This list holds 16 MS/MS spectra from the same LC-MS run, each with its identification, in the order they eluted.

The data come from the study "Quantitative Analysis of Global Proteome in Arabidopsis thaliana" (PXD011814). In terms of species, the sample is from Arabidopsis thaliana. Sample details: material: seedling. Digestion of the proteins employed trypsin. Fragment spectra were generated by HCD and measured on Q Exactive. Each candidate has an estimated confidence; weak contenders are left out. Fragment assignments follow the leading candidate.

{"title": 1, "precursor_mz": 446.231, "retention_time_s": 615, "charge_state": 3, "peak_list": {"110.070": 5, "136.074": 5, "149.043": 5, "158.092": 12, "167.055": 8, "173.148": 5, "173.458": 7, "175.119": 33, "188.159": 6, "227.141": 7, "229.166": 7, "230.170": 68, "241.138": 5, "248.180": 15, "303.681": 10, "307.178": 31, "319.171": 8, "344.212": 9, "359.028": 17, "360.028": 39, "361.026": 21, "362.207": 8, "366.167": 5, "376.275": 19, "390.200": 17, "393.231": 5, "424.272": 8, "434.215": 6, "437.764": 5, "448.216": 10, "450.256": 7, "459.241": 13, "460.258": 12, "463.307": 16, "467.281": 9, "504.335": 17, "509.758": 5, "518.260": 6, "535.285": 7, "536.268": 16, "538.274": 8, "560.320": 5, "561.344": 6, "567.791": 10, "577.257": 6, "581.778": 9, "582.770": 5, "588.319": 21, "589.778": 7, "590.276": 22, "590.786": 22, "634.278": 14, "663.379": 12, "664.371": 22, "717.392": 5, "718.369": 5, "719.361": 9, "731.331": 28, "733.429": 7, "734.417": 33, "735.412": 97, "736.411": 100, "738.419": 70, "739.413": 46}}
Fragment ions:
- 136.074: immonium Y
- 158.092: y1-NH3
- 175.119: y1
- 230.170: whole tag
- 303.681: b3++
- 319.171: y3
- 366.167: y7++
- 393.231: b1
- 448.216: y4
- 450.256: b2
- 509.758: b7++
- 538.274: b8++
- 577.257: y5
- 581.778: b9++
- 634.278: y6
- 731.331: y7
Call: [TMT6plex]-YGRPGEEGSR
Certainty: 99%
Share of listed intensity explained: 21%; Order taken from the database: none

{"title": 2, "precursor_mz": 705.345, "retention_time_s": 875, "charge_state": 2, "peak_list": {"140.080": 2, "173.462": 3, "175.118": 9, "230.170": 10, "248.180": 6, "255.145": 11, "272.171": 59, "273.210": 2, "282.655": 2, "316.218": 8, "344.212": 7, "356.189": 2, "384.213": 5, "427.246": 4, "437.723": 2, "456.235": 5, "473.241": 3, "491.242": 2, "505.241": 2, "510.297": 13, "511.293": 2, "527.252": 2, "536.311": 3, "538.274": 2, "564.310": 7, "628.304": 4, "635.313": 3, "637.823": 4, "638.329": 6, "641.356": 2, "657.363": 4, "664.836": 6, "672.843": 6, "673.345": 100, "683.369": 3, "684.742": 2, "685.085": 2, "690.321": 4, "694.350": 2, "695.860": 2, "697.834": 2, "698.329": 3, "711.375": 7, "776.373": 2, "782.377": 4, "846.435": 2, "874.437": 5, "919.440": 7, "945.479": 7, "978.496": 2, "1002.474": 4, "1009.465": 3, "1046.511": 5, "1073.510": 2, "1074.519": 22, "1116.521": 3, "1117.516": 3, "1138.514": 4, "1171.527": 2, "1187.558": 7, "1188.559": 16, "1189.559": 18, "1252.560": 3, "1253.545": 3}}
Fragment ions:
- 175.118: y1
- 230.170: whole tag
- 255.145: y2-NH3
- 272.171: y2
- 316.218: a1
- 344.212: b1
- 427.246: b2-CH4SO
- 473.241: b2-H2O
- 491.242: b2
- 505.241: b6++
- 564.310: b3-CH4SO
- 628.304: b3
- 635.313: y5
- 673.345: precursor-CH4SO++
- 711.375: b4-CH4SO
- 782.377: y6
- 874.437: b5-CH4SO
- 919.440: y7
- 945.479: b6-CH4SO
- 1002.474: y8-CH4SO
- 1009.465: b6
- 1074.519: b7-CH4SO
- 1138.514: b7
Call: [TMT6plex]-NM[Oxidation]HFYAEPR
Certainty: 99%
Share of listed intensity explained: 64%; Order taken from the database: Y5-A6

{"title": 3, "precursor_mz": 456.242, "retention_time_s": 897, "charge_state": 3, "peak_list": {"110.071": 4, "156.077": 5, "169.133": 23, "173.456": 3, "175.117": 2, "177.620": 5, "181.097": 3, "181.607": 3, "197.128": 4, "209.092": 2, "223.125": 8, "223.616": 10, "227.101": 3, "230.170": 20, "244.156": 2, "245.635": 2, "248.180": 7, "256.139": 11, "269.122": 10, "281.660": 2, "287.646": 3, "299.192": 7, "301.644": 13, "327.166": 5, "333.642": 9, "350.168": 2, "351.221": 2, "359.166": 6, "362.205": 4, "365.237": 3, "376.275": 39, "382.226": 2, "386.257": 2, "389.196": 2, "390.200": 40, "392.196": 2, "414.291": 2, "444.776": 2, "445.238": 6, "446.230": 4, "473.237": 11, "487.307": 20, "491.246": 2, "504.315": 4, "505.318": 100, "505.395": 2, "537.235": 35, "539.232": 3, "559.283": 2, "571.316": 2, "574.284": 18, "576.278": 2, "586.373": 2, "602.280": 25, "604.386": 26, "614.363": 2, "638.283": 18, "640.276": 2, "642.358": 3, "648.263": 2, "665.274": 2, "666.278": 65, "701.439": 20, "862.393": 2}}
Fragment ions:
- 169.133: internal PV-CO
- 197.128: internal PV
- 209.092: internal EP-H2O
- 227.101: internal EP
- 230.170: whole tag
- 244.156: y2-H2O++
- 351.221: y4++
- 362.205: a1
- 376.275: y1
- 390.200: b1
- 473.237: b2-CH4SO
- 487.307: y2-H2O
- 505.318: y2
- 537.235: b2
- 586.373: y3-H2O
- 602.280: b3-CH4SO
- 604.386: y3
- 638.283: a3
- 648.263: b3-H2O
- 666.278: b3
- 701.439: y4
- 862.393: b5
Call: [TMT6plex]-C[Carbamidomethyl]M[Oxidation]EPVEK[TMT6plex]
Certainty: 99%
Share of listed intensity explained: 71%; Order taken from the database: none

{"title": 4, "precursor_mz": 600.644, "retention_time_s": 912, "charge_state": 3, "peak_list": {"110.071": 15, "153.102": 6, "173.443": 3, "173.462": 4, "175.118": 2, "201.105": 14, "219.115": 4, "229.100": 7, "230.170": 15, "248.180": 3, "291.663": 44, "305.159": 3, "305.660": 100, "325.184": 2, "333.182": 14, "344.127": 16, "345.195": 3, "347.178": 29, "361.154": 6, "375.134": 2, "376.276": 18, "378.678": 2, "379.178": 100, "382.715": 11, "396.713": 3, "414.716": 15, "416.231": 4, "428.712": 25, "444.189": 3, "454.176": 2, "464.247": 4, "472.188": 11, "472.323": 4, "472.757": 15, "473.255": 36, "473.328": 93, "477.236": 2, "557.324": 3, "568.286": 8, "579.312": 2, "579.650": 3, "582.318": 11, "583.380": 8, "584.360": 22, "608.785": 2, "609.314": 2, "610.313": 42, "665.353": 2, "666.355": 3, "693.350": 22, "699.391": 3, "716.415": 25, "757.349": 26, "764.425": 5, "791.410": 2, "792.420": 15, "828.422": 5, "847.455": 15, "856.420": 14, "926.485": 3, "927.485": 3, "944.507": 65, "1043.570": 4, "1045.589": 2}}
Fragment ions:
- 110.071: immonium H
- 201.105: internal PM-CO
- 229.100: internal PM
- 230.170: whole tag
- 305.660: b4++
- 344.127: internal PMD
- 345.195: b1
- 375.134: internal MDQ
- 376.276: y1
- 379.178: b5++
- 416.231: b2
- 428.712: b6++
- 464.247: y6-NH3++
- 472.188: internal PMDQ
- 472.757: y6++
- 473.255: b3
- 473.328: y2
- 477.236: b7++
- 579.312: precursor-CH4SO+++
- 579.650: precursor-CH4SO+++ 13C
- 582.318: a4
- 584.360: y3-NH3
- 610.313: b4
- 693.350: b5-CH4SO
- 699.391: y4-NH3
- 716.415: y4
- 757.349: b5
- 792.420: b6-CH4SO
- 828.422: a6
- 847.455: y5
- 856.420: b6
- 926.485: y6-H2O
- 927.485: y6-NH3
- 944.507: y6
- 1043.570: y7
Call: [TMT6plex]-DAGHM[Oxidation]VPMDQPK[TMT6plex]
Certainty: 99%
Share of listed intensity explained: 80%; Order taken from the database: D9-Q10

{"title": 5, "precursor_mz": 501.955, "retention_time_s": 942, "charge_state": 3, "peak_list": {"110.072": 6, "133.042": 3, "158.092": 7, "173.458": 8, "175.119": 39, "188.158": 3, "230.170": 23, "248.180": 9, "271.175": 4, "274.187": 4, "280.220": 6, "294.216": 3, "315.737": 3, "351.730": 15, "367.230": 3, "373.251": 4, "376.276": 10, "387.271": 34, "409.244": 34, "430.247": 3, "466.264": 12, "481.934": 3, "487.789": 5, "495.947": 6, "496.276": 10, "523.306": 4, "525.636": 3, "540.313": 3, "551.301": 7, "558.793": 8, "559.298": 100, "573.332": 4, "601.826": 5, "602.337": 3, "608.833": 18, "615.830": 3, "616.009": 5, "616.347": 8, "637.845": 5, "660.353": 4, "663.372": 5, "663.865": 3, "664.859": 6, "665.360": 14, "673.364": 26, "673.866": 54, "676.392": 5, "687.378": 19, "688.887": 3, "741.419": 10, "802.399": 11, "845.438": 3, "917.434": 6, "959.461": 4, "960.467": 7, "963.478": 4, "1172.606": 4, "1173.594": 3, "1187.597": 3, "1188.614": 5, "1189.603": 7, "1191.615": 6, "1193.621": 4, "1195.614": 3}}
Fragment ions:
- 158.092: y1-NH3
- 175.119: y1
- 230.170: whole tag
- 271.175: y2-NH3
- 294.216: b1++
- 351.730: b2++
- 387.271: y3
- 409.244: b3++
- 466.264: b4++
- 495.947: precursor-H2O+++
- 496.276: precursor-NH3+++
- 559.298: b6++
- 573.332: y5
- 608.833: b7++
- 687.378: y6
- 802.399: y7
- 917.434: y8
Call: [TMT6plex]-K[TMT6plex]DDNADVLR
Certainty: 99%
Share of listed intensity explained: 53%; Order taken from the database: A5-D6

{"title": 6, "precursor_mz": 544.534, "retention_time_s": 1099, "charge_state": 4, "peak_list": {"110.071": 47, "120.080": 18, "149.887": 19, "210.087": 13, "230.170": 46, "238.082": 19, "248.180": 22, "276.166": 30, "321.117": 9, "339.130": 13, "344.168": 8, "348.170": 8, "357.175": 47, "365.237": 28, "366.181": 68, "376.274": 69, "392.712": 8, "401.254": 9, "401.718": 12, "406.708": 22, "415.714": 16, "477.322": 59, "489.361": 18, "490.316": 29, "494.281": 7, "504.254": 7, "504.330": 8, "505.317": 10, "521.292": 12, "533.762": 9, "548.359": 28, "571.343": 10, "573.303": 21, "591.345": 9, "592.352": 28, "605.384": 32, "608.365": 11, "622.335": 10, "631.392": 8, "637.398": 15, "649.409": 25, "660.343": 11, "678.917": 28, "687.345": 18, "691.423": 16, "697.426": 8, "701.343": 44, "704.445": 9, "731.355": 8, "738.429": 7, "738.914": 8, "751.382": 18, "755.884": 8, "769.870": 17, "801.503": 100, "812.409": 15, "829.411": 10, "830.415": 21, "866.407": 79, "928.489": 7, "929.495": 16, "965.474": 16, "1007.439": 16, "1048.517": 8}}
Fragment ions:
- 110.071: immonium H
- 120.080: immonium F
- 230.170: whole tag
- 376.274: y1
- 490.316: y2
- 573.303: b3
- 660.343: b4
- 701.343: b10++
- 769.870: b11++
Call: [TMT6plex]-DIDSINDRNEHFNK[TMT6plex]
Certainty: 90%
Share of listed intensity explained: 22%; Order taken from the database: D1-D3, I5-E10

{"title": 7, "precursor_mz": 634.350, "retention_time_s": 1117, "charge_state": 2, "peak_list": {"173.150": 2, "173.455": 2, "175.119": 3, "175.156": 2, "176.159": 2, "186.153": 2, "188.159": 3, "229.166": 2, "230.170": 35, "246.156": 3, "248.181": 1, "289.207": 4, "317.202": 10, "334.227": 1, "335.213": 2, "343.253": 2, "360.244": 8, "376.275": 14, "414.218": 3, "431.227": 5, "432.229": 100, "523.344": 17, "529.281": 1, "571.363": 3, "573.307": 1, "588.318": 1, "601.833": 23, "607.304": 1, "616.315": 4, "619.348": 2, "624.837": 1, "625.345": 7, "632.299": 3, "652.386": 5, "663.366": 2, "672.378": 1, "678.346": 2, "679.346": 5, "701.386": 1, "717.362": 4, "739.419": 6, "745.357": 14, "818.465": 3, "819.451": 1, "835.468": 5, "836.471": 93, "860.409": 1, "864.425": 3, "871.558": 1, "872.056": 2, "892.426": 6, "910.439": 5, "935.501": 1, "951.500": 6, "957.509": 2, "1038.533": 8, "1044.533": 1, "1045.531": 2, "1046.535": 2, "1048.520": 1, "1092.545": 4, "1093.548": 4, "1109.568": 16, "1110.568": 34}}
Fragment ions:
- 230.170: whole tag
- 289.207: a1
- 317.202: b1
- 376.275: y1
- 414.218: b2-H2O
- 432.229: b2
- 523.344: y2
- 529.281: b3
- 588.318: a4
- 616.315: b4
- 625.345: precursor-H2O++
- 652.386: y3
- 717.362: a5
- 739.419: y4
- 745.357: b5
- 818.465: y5-H2O
- 819.451: y5-NH3
- 836.471: y5
- 864.425: a6
- 892.426: b6
- 951.500: y6
Call: [TMT6plex]-SDPSEFK[TMT6plex]
Certainty: 99%
Share of listed intensity explained: 66%; Order taken from the database: none

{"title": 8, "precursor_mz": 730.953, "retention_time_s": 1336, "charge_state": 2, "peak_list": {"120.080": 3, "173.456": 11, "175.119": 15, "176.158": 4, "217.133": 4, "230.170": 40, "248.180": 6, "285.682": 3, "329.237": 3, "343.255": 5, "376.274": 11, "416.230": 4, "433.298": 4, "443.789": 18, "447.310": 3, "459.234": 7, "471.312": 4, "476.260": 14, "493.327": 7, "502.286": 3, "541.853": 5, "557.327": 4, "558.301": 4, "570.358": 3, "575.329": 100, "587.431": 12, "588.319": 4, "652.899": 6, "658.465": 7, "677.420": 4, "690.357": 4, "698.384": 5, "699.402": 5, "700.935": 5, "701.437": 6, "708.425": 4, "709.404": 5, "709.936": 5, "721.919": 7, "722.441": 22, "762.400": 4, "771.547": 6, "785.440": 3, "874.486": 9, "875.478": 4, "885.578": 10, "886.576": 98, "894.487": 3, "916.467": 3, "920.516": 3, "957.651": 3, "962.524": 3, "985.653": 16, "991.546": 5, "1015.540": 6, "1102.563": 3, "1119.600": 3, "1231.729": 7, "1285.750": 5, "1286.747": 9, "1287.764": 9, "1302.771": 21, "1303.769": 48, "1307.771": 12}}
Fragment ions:
- 120.080: immonium F
- 175.119: y1
- 230.170: whole tag
- 443.789: b4++
- 459.234: y4-NH3
- 476.260: y4
- 493.327: b5++
- 541.853: b6++
- 558.301: y5-NH3
- 575.329: y5
- 587.431: b1
- 658.465: b2
- 690.357: y6
- 722.441: precursor-NH3++
- 771.547: b3
- 785.440: y7-H2O
- 874.486: y8
- 886.576: b4
- 957.651: a5
- 985.653: b5
Call: [TMT6plex]-K[TMT6plex]AIDVPFGR
Certainty: 99%
Share of listed intensity explained: 58%; Order taken from the database: F7-G8

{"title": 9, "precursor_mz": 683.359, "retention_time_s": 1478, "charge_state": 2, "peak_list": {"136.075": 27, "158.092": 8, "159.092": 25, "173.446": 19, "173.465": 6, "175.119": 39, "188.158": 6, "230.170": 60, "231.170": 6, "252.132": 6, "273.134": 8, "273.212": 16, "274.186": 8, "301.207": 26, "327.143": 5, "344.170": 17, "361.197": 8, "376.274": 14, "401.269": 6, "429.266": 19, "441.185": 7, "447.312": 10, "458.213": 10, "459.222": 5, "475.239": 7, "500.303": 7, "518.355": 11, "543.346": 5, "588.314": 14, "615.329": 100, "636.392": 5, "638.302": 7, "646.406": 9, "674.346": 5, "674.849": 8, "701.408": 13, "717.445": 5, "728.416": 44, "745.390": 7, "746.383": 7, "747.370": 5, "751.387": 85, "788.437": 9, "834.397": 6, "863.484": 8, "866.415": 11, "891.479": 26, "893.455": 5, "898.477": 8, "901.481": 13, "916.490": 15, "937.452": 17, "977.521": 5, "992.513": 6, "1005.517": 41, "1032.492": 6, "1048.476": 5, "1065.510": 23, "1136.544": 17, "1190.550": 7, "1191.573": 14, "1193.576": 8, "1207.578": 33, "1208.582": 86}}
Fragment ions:
- 136.075: immonium Y
- 158.092: y1-NH3
- 159.092: immonium W
- 175.119: y1
- 230.170: whole tag
- 273.212: a1
- 301.207: b1
- 344.170: y2-NH3
- 361.197: y2
- 401.269: a2
- 429.266: b2
- 458.213: y3-NH3
- 475.239: y3
- 500.303: b3
- 615.329: b4
- 638.302: y4
- 674.346: precursor-H2O++
- 674.849: precursor-NH3++
- 728.416: b5
- 751.387: y5
- 863.484: a6
- 866.415: y6
- 891.479: b6
- 937.452: y7
- 977.521: a7
- 1005.517: b7
- 1048.476: y8-NH3
- 1065.510: y8
Call: [TMT6plex]-AQADLYNWR
Certainty: 99%
Share of listed intensity explained: 61%; Order taken from the database: none

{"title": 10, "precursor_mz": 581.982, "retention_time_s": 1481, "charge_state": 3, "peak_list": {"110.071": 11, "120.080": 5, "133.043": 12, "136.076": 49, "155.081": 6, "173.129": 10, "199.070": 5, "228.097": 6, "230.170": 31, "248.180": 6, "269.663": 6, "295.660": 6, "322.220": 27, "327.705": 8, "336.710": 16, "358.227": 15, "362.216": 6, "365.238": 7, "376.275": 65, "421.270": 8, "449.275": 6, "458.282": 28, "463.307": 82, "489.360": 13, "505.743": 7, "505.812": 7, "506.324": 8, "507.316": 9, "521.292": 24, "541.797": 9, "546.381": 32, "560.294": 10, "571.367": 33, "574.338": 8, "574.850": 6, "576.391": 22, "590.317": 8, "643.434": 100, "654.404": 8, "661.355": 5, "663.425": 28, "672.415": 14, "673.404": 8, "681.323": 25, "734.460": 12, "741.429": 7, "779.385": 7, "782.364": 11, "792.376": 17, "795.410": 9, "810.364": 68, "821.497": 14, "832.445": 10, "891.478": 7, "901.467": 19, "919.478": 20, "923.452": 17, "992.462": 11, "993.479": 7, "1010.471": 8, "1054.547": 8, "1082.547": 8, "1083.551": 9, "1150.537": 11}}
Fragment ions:
- 133.043: immonium C(cam)
- 136.076: immonium Y
- 230.170: whole tag
- 358.227: b1
- 376.275: y1
- 463.307: y2
- 521.292: b2
- 576.391: y3
- 663.425: y4
- 681.323: b3
- 734.460: y5
- 782.364: a4
- 810.364: b4
- 821.497: y6
- 923.452: b5
- 992.462: b6-H2O
- 1010.471: b6
- 1150.537: b8-H2O
Call: [TMT6plex]-QYC[Carbamidomethyl]ELSASLSK[TMT6plex]
Certainty: 99%
Share of listed intensity explained: 47%; Order taken from the database: none

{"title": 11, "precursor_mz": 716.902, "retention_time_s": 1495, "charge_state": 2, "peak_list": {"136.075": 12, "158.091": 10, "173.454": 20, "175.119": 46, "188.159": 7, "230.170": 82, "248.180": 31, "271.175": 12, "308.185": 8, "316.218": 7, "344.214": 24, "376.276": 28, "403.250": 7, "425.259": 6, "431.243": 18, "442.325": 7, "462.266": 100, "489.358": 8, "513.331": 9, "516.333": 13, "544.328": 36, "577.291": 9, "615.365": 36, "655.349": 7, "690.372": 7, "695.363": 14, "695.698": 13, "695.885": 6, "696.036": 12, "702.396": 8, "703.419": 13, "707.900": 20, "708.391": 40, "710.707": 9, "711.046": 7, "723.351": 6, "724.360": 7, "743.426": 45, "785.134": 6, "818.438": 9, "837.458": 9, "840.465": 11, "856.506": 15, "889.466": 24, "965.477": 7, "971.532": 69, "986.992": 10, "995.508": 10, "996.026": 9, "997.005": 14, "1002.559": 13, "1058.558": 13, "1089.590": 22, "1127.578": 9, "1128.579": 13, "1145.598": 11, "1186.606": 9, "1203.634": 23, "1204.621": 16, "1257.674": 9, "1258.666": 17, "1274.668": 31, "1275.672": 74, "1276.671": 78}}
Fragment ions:
- 158.091: y1-NH3
- 175.119: y1
- 230.170: whole tag
- 271.175: y2-NH3
- 316.218: a1
- 344.214: b1
- 403.250: a2
- 431.243: b2
- 462.266: y4
- 516.333: a3
- 544.328: b3
- 577.291: y5
- 615.365: b4
- 690.372: y6
- 707.900: precursor-H2O++
- 708.391: precursor-NH3++
- 743.426: b5
- 818.438: y7
- 856.506: b6
- 889.466: y8
- 971.532: b7
- 1002.559: y9
- 1058.558: b8
- 1089.590: y10
- 1127.578: b9-H2O
- 1128.579: b9-NH3
- 1145.598: b9
- 1258.666: b10
Call: [TMT6plex]-NSLAQLDSSLR
Certainty: 99%
Share of listed intensity explained: 57%; Order taken from the database: none

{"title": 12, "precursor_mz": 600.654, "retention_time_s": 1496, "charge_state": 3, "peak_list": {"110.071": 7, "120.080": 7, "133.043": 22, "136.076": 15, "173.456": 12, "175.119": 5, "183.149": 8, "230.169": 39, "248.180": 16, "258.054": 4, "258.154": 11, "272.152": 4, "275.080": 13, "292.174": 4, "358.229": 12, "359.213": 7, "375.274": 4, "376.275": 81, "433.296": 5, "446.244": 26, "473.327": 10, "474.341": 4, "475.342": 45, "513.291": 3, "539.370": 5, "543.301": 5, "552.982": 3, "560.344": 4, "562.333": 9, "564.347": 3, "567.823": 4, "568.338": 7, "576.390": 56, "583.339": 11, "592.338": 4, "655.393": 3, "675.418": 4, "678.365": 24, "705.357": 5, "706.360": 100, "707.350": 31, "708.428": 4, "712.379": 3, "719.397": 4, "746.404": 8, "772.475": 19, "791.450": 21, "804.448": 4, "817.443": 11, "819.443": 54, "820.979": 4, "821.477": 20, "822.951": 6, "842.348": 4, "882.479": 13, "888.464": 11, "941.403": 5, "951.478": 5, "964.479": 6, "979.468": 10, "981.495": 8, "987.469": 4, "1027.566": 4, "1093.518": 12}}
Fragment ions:
- 133.043: immonium C(cam)
- 136.076: immonium Y
- 230.169: whole tag
- 275.080: internal C[Carbamidomethyl]N
- 359.213: b1
- 376.275: y1
- 446.244: b2
- 475.342: y2
- 543.301: b3
- 576.390: y3
- 678.365: a4
- 706.360: b4
- 791.450: a5
- 804.448: y5-NH3
- 819.443: b5
- 821.477: y5
- 951.478: a6
- 964.479: y6-NH3
- 979.468: b6
- 1093.518: b7
Call: [TMT6plex]-ESPYIC[Carbamidomethyl]NMTVK[TMT6plex]
Certainty: 99%
Share of listed intensity explained: 64%; Order taken from the database: none

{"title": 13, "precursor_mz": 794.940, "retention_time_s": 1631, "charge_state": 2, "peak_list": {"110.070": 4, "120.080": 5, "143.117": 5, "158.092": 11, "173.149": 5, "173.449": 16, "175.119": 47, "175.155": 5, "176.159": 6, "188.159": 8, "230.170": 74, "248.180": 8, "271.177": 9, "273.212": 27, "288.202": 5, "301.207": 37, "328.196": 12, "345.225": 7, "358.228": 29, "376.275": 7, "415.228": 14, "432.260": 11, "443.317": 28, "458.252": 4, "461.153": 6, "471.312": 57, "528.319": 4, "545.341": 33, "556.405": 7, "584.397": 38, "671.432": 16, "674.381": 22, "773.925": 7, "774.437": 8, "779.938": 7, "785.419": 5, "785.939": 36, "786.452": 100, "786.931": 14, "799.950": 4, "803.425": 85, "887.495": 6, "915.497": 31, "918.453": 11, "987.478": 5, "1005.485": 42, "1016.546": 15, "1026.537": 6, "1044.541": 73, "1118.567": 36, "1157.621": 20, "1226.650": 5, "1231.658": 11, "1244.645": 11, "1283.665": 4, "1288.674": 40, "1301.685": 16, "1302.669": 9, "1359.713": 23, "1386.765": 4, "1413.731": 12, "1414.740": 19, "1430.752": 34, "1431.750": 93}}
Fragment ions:
- 158.092: y1-NH3
- 175.119: y1
- 230.170: whole tag
- 271.177: y2-NH3
- 273.212: a1
- 288.202: y2
- 301.207: b1
- 328.196: y3-NH3
- 345.225: y3
- 358.228: b2
- 415.228: y4-NH3
- 432.260: y4
- 443.317: a3
- 461.153: internal SDEE
- 471.312: b3
- 528.319: y5-NH3
- 545.341: y5
- 556.405: a4
- 584.397: b4
- 671.432: b5
- 674.381: y6
- 785.419: y7-H2O
- 785.939: precursor-H2O++
- 786.452: b6
- 803.425: y7
- 915.497: b7
- 918.453: y8
- 987.478: y9-H2O
- 1005.485: y9
- 1016.546: a8
- 1026.537: b8-H2O
- 1044.541: b8
- 1118.567: y10
- 1157.621: b9
- 1226.650: b10-H2O
- 1231.658: y11
- 1244.645: b10
- 1283.665: b11-H2O
- 1288.674: y12
- 1301.685: b11
Call: [TMT6plex]-AGLISDEEISGLR
Certainty: 99%
Share of listed intensity explained: 77%; Order taken from the database: none

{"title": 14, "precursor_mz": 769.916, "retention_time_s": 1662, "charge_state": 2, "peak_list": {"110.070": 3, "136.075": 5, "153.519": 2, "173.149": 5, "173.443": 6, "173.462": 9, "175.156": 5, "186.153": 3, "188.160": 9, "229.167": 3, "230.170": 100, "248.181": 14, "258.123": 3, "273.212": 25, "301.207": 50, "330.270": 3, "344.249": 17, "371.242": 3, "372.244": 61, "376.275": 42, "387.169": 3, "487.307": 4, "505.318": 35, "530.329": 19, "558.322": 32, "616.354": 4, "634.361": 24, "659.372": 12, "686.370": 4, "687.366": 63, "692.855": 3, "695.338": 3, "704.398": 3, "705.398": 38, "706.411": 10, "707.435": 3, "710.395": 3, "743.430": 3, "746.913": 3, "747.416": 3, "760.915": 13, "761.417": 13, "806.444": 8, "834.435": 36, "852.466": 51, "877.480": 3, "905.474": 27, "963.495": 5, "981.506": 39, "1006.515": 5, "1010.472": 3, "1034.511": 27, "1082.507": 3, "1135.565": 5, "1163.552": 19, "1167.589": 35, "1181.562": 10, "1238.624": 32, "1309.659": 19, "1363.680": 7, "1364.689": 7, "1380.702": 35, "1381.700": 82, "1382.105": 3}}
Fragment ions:
- 230.170: whole tag
- 258.123: internal AW
- 273.212: a1
- 301.207: b1
- 344.249: a2
- 372.244: b2
- 376.275: y1
- 387.169: internal AWE
- 487.307: y2-H2O
- 505.318: y2
- 530.329: a3
- 558.322: b3
- 616.354: y3-H2O
- 634.361: y3
- 659.372: a4
- 687.366: b4
- 705.398: y4
- 760.915: precursor-H2O++
- 761.417: precursor-H2O++ 13C
- 806.444: a5
- 834.435: b5
- 852.466: y5
- 877.480: a6
- 905.474: b6
- 963.495: y6-H2O
- 981.506: y6
- 1006.515: a7
- 1034.511: b7
- 1135.565: a8
- 1163.552: b8
- 1167.589: y7
- 1238.624: y8
Call: [TMT6plex]-AAWEFAEEK[TMT6plex]
Certainty: 99%
Share of listed intensity explained: 75%; Order taken from the database: none

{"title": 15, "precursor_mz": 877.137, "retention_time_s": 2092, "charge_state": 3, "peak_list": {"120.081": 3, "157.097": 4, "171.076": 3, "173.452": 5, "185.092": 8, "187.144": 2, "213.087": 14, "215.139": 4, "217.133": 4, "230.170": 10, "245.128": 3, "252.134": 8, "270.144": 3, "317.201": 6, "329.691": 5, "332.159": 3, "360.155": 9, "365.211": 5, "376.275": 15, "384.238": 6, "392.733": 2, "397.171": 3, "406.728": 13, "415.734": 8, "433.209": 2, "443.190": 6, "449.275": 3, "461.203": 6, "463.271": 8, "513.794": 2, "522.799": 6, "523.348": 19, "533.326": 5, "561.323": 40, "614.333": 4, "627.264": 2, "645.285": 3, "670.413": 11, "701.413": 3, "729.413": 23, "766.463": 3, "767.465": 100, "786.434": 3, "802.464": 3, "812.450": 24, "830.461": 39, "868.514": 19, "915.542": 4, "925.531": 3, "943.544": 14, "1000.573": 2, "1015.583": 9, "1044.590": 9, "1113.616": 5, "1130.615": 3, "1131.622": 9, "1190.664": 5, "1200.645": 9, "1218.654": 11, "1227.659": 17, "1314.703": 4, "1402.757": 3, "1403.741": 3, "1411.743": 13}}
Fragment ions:
- 120.081: immonium F
- 157.097: internal SP-CO
- 185.092: internal SP
- 187.144: internal TI-CO
- 213.087: internal PD
- 215.139: internal TI
- 217.133: internal PF-CO
- 230.170: whole tag
- 245.128: internal PF
- 252.134: internal PAT-H2O
- 270.144: internal PAT
- 317.201: b1
- 360.155: internal PDF
- 376.275: y1
- 384.238: y4++
- 397.171: internal PSPD
- 461.203: internal PDFT
- 523.348: y2
- 533.326: a3
- 561.323: b3
- 614.333: y8++
- 645.285: internal PSPDFT
- 670.413: y3
- 701.413: a5
- 729.413: b5
- 767.465: y4
- 802.464: a6
- 812.450: b6-H2O
- 830.461: b6
- 868.514: y5
- 925.531: b7-H2O
- 943.544: b7
- 1015.583: y6
- 1044.590: b8
- 1113.616: b9-H2O
- 1130.615: y7
- 1131.622: b9
- 1190.664: a10
- 1200.645: b10-H2O
- 1218.654: b10
- 1227.659: y8
- 1314.703: y9
- 1411.743: y10
Call: [TMT6plex]-SPFPATITSSPSPDFTPFFK[TMT6plex]
Certainty: 99%
Share of listed intensity explained: 85%; Order taken from the database: P2-F3, P4-A5

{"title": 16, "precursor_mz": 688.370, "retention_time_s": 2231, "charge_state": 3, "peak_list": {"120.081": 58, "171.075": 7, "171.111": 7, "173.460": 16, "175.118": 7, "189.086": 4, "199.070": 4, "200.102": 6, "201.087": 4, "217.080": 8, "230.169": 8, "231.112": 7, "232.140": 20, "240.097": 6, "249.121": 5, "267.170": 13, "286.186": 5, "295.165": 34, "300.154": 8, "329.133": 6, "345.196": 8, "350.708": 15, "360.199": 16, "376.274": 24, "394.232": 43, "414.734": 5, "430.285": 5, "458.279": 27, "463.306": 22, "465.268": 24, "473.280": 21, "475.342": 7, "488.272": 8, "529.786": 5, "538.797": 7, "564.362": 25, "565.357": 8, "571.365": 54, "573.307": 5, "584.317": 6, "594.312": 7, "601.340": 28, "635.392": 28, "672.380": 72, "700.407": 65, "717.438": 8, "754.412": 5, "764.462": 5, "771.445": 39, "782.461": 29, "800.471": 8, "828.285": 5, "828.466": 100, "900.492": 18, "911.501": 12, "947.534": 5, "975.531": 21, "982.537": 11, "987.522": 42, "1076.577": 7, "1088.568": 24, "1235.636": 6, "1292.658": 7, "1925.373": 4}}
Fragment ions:
- 120.081: immonium F
- 171.075: internal TS-H2O
- 171.111: internal VA
- 175.118: y1
- 189.086: internal TS
- 199.070: internal SE-H2O
- 200.102: internal AQ
- 217.080: internal SE
- 230.169: whole tag
- 231.112: internal FT-H2O
- 232.140: y2
- 249.121: internal FT
- 300.154: internal EVA
- 345.196: b1
- 360.199: y3
- 430.285: a2
- 458.279: b2
- 473.280: y4
- 571.365: b3
- 584.317: y5-NH3
- 601.340: y5
- 672.380: y6
- 700.407: b4
- 754.412: y7-NH3
- 771.445: y7
- 800.471: a5
- 828.466: b5
- 900.492: y8
- 947.534: a6
- 975.531: b6
- 987.522: y9
- 1076.577: b7
- 1088.568: y10
- 1235.636: y11
- 1292.658: b9
Call: [TMT6plex]-DLLEQFTSEVAQLQGR
Certainty: 99%
Share of listed intensity explained: 65%; Order taken from the database: none